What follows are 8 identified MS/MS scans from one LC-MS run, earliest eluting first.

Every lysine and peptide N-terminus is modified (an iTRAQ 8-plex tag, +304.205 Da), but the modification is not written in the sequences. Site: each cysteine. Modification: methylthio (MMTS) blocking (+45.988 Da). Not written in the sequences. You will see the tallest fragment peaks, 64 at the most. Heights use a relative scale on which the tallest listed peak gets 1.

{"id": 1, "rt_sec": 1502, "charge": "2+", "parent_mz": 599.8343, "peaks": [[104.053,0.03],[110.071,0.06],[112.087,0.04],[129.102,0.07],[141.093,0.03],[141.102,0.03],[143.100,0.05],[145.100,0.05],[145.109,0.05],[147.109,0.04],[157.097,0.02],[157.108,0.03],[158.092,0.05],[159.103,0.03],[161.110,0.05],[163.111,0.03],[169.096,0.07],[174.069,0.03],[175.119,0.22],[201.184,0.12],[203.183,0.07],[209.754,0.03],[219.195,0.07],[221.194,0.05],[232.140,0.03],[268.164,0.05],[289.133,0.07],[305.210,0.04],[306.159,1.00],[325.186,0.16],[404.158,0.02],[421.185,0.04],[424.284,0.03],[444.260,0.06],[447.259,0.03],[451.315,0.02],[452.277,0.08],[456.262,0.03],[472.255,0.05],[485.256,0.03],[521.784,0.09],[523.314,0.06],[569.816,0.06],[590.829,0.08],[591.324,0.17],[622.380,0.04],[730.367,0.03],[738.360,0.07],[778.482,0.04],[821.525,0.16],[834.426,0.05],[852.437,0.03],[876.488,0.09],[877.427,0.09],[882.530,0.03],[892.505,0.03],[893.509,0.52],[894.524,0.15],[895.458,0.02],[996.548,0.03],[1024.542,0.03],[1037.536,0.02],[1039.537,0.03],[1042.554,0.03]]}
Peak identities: 175.119 [y1 +R] | 306.159 [y2 +M] | 421.185 [y3 +D] | 452.277 [b1 +F] | 523.314 [b2 +A] | 622.380 [b3 +V] | 778.482 [b4 +R] | 893.509 [b5 +D] | 447.259 [b5++] | 1024.542 [b6 +M] | 157.108 [y1-H2O] | 158.092 [y1-NH3] | 289.133 [y2-NH3] | 404.158 [y3-NH3] | 730.367 [y6-NH3] | 876.488 [b5-NH3] | 424.284 [a1] | 996.548 [a6] | 590.829 [precursor-H2O++] | 591.324 [precursor-NH3++] | 104.053 [Imm-M] | 112.087 [Imm-R-NH3] | 305.210 [intact tag]
Interpretation: FAVRDMR, secure, 98%
Formula: C45[13C]7H87N16[15N]O13S; Monoisotopic mass: 1197.6595 Da; Precursor error: -4.6 ppm; Cleavages seen: 6 of 6; Order not fixed by the main ion series: none

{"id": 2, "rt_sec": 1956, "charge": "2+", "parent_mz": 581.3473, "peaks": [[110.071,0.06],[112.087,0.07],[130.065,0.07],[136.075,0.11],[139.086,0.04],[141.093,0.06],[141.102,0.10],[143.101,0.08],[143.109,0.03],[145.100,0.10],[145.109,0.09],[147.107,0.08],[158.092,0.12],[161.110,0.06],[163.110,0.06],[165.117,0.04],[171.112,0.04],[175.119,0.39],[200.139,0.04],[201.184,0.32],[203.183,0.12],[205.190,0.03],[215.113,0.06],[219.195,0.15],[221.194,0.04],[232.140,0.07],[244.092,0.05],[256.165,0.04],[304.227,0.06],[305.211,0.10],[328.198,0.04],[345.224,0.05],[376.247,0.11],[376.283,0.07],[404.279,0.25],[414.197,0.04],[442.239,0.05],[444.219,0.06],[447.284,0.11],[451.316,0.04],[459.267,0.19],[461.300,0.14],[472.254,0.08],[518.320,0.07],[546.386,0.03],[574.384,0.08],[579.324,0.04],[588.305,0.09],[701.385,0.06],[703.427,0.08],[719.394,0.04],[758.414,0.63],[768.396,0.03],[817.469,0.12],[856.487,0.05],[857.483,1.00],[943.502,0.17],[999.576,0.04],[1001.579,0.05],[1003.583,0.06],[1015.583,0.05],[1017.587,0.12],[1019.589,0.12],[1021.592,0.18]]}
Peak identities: 175.119 [y1 +R] | 232.140 [y2 +G] | 345.224 [y3 +I] | 459.267 [y4 +N] | 588.305 [y5 +E] | 701.385 [y6 +I] | 758.414 [y7 +G] | 404.279 [b1 +V] | 461.300 [b2 +G] | 574.384 [b3 +I] | 703.427 [b4 +E] | 817.469 [b5 +N] | 158.092 [y1-NH3] | 215.113 [y2-NH3] | 328.198 [y3-NH3] | 442.239 [y4-NH3] | 376.283 [a1] | 546.386 [a3] | 414.197 [internal-GIEN] | 112.087 [Imm-R-NH3] | 305.211 [intact tag]
Interpretation: VGIENIGR, secure, 99%
Formula: C43[13C]7H88N15[15N]O15; Monoisotopic mass: 1160.6820 Da; Precursor error: -1.7 ppm; Cleavages seen: 7 of 7; Order not fixed by the main ion series: none

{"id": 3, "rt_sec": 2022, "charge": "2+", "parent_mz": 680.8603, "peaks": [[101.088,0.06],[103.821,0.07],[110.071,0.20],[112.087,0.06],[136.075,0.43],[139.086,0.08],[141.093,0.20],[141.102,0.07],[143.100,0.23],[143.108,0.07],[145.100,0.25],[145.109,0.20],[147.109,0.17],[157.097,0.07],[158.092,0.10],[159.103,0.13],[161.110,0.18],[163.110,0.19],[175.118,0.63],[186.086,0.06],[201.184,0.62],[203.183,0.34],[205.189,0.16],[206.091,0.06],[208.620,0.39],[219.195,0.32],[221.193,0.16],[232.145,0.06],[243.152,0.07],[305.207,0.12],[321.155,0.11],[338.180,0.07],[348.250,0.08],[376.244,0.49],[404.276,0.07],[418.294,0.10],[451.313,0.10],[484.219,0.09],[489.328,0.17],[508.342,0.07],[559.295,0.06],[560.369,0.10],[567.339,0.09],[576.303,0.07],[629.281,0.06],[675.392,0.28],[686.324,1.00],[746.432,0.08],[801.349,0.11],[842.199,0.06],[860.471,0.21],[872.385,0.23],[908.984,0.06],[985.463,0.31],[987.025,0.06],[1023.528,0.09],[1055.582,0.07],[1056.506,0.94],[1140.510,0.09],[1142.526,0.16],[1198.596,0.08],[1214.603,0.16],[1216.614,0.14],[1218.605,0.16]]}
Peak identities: 175.118 [y1 +R] | 338.180 [y2 +Y] | 686.324 [y5 +ANY] | 801.349 [y6 +D] | 872.385 [y7 +A] | 985.463 [y8 +L] | 376.244 [b1 +A] | 489.328 [b2 +L] | 560.369 [b3 +A] | 675.392 [b4 +D] | 746.432 [b5 +A] | 860.471 [b6 +N] | 1023.528 [b7 +Y] | 158.092 [y1-NH3] | 321.155 [y2-NH3] | 484.219 [y3-NH3] | 348.250 [a1] | 112.087 [Imm-R-NH3] | 136.075 [Imm-Y]
Interpretation: ALADANYYR, secure, 99%
Formula: C54[13C]7H93N16[15N]O18; Monoisotopic mass: 1359.7090 Da; Precursor error: -2.1 ppm; Cleavages seen: 8 of 8; Order not fixed by the main ion series: none

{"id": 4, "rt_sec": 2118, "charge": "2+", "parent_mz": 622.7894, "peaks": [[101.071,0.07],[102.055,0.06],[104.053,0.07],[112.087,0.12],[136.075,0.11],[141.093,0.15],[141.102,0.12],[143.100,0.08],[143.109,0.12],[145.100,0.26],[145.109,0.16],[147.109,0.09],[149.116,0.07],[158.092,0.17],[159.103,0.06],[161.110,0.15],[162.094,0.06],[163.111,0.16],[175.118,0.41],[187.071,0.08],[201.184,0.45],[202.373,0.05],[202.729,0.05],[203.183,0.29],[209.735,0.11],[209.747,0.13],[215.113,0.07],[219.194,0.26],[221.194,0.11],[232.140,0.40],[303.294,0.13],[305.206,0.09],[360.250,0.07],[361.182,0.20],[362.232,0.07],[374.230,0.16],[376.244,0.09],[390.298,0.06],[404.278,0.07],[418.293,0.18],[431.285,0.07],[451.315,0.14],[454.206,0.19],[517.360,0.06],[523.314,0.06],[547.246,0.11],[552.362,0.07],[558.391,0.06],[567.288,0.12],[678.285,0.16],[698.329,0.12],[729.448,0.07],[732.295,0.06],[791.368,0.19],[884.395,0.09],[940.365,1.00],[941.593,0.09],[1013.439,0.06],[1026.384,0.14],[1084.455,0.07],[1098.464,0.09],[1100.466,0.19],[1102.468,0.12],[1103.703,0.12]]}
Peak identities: 175.118 [y1 +R] | 232.140 [y2 +G] | 361.182 [y3 +E] | 547.246 [y5 +GE] | 678.285 [y6 +M] | 791.368 [y7 +L] | 454.206 [b1 +C] | 567.288 [b2 +L] | 698.329 [b3 +M] | 884.395 [b5 +GE] | 1013.439 [b6 +E] | 158.092 [y1-NH3] | 215.113 [y2-NH3] | 102.055 [Imm-E] | 104.053 [Imm-M] | 112.087 [Imm-R-NH3]
Interpretation: CLMGEEGR, secure, 99%
Formula: C42[13C]7H85N14[15N]O16S3; Monoisotopic mass: 1243.5666 Da; Precursor error: -1.9 ppm; Cleavages seen: 6 of 7; Order not fixed by the main ion series: G4-E5

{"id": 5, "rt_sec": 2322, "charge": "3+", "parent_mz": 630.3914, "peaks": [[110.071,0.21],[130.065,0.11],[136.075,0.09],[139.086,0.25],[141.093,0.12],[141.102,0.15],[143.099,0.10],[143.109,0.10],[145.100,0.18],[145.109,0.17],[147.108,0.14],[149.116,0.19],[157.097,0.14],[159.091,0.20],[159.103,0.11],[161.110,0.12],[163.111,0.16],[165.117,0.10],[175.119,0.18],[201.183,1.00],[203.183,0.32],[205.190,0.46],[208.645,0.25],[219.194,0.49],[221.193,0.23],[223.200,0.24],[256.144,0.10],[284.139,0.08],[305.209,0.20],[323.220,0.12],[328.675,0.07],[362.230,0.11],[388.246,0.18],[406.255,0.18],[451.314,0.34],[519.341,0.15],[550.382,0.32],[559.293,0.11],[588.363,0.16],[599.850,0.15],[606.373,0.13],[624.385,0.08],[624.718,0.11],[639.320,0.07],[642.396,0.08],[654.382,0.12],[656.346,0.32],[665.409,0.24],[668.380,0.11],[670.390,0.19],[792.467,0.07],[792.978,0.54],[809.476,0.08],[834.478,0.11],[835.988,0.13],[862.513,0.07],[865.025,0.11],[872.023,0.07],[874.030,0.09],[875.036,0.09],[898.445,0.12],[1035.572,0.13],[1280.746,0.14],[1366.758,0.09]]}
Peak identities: 451.314 [y1 +K] | 550.382 [y2 +V] | 665.409 [y3 +D] | 642.396 [y5++ +WK] | 406.255 [b1 +T] | 519.341 [b2 +L] | 606.373 [b3 +S] | 670.390 [b6++ +WKD] | 588.363 [b3-H2O] | 624.385 [precursor-H2O+++] | 624.718 [precursor-NH3+++] | 159.091 [Imm-W] | 305.209 [intact tag]
Interpretation: TLSWKDVK, secure, 99%
Formula: C66[13C]21H145N20[15N]3O22; Monoisotopic mass: 1888.1550 Da; Precursor error: -1.4 ppm; Cleavages seen: 6 of 7; Order not fixed by the main ion series: W4-K5

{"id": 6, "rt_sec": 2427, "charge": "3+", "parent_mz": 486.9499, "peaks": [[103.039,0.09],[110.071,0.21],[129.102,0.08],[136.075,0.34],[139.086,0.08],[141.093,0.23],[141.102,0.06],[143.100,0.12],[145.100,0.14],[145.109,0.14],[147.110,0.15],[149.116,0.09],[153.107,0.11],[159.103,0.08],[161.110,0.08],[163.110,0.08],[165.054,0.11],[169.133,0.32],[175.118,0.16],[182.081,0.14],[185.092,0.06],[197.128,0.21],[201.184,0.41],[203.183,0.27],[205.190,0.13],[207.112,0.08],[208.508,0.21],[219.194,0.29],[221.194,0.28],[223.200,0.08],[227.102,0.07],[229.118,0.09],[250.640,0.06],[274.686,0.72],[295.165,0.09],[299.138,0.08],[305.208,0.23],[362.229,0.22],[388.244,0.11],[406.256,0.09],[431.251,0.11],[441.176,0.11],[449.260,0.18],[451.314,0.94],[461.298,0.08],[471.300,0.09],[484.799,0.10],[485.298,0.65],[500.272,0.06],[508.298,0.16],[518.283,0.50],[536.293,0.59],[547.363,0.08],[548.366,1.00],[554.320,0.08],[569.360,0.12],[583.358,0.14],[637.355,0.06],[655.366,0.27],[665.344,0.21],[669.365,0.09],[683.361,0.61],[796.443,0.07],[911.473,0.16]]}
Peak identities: 451.314 [y1 +K] | 548.366 [y2 +P] | 274.686 [y2++] | 362.229 [b1 +G] | 449.260 [b2 +S] | 536.293 [b3 +S] | 683.361 [b4 +F] | 796.443 [b5 +L] | 911.473 [b6 +D] | 431.251 [b2-H2O] | 518.283 [b3-H2O] | 665.344 [b4-H2O] | 508.298 [a3] | 655.366 [a4] | 229.118 [internal-LD] | 305.208 [intact tag]
Interpretation: GSSFLDPK, secure, 99%
Formula: C52[13C]14H107N15[15N]2O19; Monoisotopic mass: 1457.8340 Da; Precursor error: -4.2 ppm; Cleavages seen: 7 of 7; Order not fixed by the main ion series: none

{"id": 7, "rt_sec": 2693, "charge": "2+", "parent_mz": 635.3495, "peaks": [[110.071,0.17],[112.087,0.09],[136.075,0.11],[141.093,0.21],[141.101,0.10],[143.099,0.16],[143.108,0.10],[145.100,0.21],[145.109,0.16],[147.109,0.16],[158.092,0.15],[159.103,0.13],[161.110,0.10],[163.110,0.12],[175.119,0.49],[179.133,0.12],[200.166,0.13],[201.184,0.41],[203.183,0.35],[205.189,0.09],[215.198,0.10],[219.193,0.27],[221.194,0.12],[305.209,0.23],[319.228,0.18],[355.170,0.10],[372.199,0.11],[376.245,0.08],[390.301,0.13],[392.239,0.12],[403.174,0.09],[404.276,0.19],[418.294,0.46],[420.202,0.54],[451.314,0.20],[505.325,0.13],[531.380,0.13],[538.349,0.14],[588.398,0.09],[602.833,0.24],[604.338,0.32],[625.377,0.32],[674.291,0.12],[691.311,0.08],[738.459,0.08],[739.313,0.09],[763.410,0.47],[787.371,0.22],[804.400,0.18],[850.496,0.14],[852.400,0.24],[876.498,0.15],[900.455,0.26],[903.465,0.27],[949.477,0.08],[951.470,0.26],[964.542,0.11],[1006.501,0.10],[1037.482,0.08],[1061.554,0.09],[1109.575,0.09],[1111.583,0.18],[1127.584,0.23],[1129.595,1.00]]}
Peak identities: 175.119 [y1 +R] | 420.202 [y3 +NM] | 739.313 [y6 +GFD] | 852.400 [y7 +I] | 418.294 [b1 +I] | 531.380 [b2 +I] | 588.398 [b3 +G] | 850.496 [b5 +FD] | 964.542 [b6 +N] | 158.092 [y1-NH3] | 403.174 [y3-NH3] | 390.301 [a1] | 112.087 [Imm-R-NH3] | 305.209 [intact tag]
Interpretation: IIGFDNMR, secure, 99%
Formula: C49[13C]7H92N15[15N]O15S; Monoisotopic mass: 1268.6854 Da; Precursor error: -0.7 ppm; Cleavages seen: 6 of 7; Order not fixed by the main ion series: F4-D5

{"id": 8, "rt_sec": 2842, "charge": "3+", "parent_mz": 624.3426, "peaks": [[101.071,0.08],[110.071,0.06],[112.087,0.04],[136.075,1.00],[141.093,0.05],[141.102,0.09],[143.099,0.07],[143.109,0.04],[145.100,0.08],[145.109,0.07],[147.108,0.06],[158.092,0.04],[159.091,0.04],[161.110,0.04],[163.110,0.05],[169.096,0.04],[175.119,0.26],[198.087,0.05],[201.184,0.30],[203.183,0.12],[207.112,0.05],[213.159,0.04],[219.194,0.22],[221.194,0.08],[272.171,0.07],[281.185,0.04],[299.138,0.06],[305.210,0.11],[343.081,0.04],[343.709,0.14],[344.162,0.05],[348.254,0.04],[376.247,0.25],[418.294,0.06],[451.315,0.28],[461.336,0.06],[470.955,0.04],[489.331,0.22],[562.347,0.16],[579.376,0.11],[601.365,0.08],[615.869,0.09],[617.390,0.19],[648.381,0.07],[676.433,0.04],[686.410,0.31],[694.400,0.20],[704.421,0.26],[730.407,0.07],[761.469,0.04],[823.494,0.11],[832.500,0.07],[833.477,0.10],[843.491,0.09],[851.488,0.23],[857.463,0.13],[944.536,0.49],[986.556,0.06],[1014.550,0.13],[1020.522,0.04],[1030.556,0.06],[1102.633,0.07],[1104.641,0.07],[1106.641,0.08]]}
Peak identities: 451.315 [y1 +K] | 579.376 [y2 +Q] | 694.400 [y3 +D] | 857.463 [y4 +Y] | 1020.522 [y5 +Y] | 376.247 [b1 +A] | 489.331 [b2 +L] | 617.390 [b3 +Q] | 704.421 [b4 +S] | 851.488 [b5 +F] | 1014.550 [b6 +Y] | 562.347 [y2-NH3] | 686.410 [b4-H2O] | 833.477 [b5-H2O] | 348.254 [a1] | 461.336 [a2] | 823.494 [a5] | 986.556 [a6] | 101.071 [Imm-Q] | 136.075 [Imm-Y] | 305.210 [intact tag]
Interpretation: ALQSFYYDQK, secure, 99%
Formula: C73[13C]14H131N19[15N]2O24; Monoisotopic mass: 1870.0086 Da; Precursor error: -1.4 ppm; Cleavages seen: 9 of 9; Order not fixed by the main ion series: none
Likely interfering peptide: TLELALER (2+, m/z 624.88): 175.119 [y1] | 601.365 [y5] | 648.381 [b3] | 730.407 [y6] | 761.469 [b4] | 832.500 [b5] | 843.491 [y7]

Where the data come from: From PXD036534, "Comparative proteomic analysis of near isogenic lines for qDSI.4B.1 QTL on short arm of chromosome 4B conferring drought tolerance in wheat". The sample analysed here came from Triticum aestivum. Near-isogenic wheat lines differing at the drought tolerance QTL qDSI.4B.1 on chromosome 4BS (tolerant versus susceptible isolines) were grown under well-watered or drought stress conditions, and flag leaves were sampled 7 days after anthesis. Leaf proteomes were compared by iTRAQ 8-plex labelling to find proteins behind the tolerance, with three biological replicates. Flag leaf protein extracted in SDS buffer, chloroform/methanol precipitated, trypsin digested, reduced/alkylated (TCEP/MMTS), iTRAQ 8-plex labelled and pooled; high-pH C18 fractionation into 12 fractions; nanoLC C18 on Q Exactive HF, data-dependent MS/MS. Proteins were cut into peptides with trypsin. The instrument used was Q Exactive HF.